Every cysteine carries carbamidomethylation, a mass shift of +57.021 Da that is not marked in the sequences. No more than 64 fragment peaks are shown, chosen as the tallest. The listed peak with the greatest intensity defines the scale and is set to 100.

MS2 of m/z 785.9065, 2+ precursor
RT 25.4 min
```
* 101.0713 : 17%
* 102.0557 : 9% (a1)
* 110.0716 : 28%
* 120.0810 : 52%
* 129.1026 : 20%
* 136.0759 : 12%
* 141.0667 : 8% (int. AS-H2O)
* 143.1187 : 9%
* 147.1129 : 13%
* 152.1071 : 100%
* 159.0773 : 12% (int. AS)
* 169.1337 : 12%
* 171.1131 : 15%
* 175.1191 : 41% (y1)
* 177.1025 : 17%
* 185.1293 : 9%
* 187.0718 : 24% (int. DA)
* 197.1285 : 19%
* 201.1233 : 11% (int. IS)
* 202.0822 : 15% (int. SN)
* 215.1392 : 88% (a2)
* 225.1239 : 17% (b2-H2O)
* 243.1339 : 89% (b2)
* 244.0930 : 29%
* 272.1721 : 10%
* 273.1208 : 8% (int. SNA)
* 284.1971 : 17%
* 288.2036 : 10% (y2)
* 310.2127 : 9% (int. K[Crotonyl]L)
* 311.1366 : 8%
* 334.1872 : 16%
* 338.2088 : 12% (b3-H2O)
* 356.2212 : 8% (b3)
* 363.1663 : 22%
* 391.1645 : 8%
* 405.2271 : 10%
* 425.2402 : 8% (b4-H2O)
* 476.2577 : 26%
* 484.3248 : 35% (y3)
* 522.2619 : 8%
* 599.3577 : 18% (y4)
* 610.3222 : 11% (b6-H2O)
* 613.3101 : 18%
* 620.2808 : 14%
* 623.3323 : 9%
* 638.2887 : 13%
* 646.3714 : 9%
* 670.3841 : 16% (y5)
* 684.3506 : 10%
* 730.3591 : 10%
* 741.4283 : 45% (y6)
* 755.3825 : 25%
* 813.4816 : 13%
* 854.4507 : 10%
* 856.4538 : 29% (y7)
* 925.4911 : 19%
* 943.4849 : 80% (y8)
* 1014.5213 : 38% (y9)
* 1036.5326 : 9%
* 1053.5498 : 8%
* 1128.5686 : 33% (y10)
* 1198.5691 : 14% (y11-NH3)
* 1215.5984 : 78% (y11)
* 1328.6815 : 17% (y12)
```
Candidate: ELISNASDAADK[Crotonyl]LR
Conf.: very strong
Calculated mass: 1569.7999 Da
Intensity explained: 55%
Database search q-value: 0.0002

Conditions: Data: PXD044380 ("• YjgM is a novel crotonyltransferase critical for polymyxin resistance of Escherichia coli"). Biological source: Escherichia coli. Recorded for this sample: material: whole-cell protein; genotype: wild type; extract: crotonyl-lysine peptide enrichment. Proteolysis: trypsin. Instrument: Q Exactive; fragmentation: HCD.